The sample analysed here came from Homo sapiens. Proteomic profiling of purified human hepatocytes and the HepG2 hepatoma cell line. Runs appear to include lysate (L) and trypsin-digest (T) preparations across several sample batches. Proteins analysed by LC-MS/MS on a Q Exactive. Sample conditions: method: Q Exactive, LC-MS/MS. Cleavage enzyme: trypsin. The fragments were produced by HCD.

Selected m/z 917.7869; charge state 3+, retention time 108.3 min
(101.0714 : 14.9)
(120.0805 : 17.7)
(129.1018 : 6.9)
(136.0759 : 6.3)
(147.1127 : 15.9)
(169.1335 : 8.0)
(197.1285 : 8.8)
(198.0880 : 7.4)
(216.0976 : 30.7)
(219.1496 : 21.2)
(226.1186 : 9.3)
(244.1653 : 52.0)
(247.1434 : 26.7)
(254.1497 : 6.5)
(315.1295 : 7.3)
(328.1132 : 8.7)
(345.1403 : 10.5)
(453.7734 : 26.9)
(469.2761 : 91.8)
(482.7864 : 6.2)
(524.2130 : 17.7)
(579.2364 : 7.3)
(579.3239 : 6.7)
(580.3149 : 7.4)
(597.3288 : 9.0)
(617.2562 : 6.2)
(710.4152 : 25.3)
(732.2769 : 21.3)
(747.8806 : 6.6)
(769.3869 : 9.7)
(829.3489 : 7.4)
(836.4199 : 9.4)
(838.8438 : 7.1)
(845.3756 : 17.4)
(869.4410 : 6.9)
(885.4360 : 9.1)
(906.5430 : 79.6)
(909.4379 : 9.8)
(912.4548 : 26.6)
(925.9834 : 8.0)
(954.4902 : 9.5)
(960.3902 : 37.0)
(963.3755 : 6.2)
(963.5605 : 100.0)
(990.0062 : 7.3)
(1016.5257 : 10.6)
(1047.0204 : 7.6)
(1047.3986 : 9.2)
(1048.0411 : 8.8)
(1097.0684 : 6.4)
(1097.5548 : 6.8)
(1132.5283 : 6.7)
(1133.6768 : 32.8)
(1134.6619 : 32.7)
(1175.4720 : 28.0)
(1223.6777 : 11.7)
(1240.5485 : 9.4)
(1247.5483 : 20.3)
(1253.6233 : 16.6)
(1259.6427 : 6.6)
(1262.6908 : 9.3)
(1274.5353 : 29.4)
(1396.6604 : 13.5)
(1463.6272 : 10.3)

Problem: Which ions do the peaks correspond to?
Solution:
m/z 101.0714: immonium Q
m/z 129.1018: y1-H2O
m/z 147.1127: y1
m/z 169.1335: int. PV-CO
m/z 197.1285: int. PV
m/z 198.0880: int. SQ-H2O
m/z 216.0976: int. SQ
m/z 226.1186: int. QP
m/z 244.1653: y2
m/z 254.1497: int. GPV
m/z 315.1295: int. QEG
m/z 345.1403: int. SQE
m/z 453.7734: y8 2+
m/z 469.2761: y4
m/z 524.2130: b9 2+
m/z 579.2364: b10-H2O 2+
m/z 580.3149: y5-NH3
m/z 597.3288: y5
m/z 617.2562: b5
m/z 710.4152: y6
m/z 732.2769: b6
m/z 829.3489: b15-H2O 2+
m/z 845.3756: b7
m/z 906.5430: y8
m/z 960.3902: b8
m/z 963.5605: y9
m/z 1133.6768: y11
m/z 1175.4720: b10
m/z 1262.6908: y12
m/z 1274.5353: b11

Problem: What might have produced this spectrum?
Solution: TREDN[+0.9840]DLDSQVSQEGLGPVLQPQPK, very high

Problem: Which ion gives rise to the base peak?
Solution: m/z 963.5605 is due to y9, that is, the last 9 residues (GPVLQPQPK), charge 1+.

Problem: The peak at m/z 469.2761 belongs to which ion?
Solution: At m/z 469.2761 the ion is y4, which denotes the last 4 residues (PQPK), charge 1+.